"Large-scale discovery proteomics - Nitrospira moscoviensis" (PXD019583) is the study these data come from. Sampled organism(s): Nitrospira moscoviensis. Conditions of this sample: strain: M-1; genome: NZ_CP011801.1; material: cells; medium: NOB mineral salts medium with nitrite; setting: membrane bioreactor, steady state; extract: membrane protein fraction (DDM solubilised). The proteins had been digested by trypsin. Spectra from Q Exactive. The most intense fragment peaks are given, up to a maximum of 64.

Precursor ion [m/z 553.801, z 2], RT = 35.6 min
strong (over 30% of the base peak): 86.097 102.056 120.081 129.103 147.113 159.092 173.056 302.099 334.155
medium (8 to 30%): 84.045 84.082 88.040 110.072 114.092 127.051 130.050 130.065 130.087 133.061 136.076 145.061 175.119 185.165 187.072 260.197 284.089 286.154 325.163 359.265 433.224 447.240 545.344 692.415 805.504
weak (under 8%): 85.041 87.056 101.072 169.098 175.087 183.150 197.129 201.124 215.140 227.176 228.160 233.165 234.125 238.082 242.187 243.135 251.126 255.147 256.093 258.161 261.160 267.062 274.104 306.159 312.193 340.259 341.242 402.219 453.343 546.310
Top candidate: DGELFWVIK (90%); alternatively DGEIFWVIK (5%)
Mass alone cannot separate the I and L versions.
Molecular formula: C54H79N11O14
Monoisotopic mass: 1105.5808 Da
Backbone bonds with an ion: 7 of 8
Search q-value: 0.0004
Precursor neutral mass: 1105.587 Da
Fragment assignments for the leading candidate: 86.097 (Imm-L/I) | 102.056 (Imm-E) | 173.056 (b2) | 147.113 (y1) | 120.081 (Imm-F) | 302.099 (b3) | 129.103 (y1-H2O) | 159.092 (Imm-W) | 334.155 (int(FW)) | 260.197 (y2) | 145.061 (a2) | 84.082 (Imm-K-NH3) | 130.087 (y1-NH3) | 88.040 (a1) | 692.415 (y5) | 359.265 (y3) | 545.344 (y4) | 84.045 (Imm-E-H2O) | 447.240 (int(LFW)) | 433.224 (int(FWV)) | 187.072 (int(GE)) | 805.504 (y6) | 286.154 (int(WV)) | 284.089 (b3-H2O) | 258.161 (int(WV-CO)) | 215.140 (int(EL-CO)) | 233.165 (int(LF-CO)) | 243.135 (int(EL)) | 261.160 (int(LF)) | 546.310 (int(LFWV)) | 242.187 (y2-H2O) | 274.104 (a3) | 306.159 (int(FW-CO))